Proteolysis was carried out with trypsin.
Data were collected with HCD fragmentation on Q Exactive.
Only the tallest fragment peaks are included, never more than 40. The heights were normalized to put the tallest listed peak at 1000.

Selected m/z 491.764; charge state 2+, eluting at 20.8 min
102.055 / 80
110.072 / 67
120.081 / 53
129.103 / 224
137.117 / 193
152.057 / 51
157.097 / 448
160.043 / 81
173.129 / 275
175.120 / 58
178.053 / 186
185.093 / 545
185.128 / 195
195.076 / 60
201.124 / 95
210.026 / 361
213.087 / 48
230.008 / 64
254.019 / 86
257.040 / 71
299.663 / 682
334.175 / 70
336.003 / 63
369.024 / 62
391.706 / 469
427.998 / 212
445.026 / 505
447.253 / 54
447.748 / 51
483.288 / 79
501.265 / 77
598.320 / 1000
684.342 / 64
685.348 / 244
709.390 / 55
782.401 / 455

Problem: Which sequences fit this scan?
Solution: LSPSPTSQR[Label:13C(6)15N(4)] (confidence 99%)

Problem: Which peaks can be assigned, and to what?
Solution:
157.10 → int. SP-CO
173.13 → a2
185.09 → int. SP
185.13 → y1
201.12 → b2
299.66 → y5 2+
334.18 → y6-H2O 2+
391.71 → y7 2+
501.27 → y4
598.32 → y5
685.35 → y6
782.40 → y7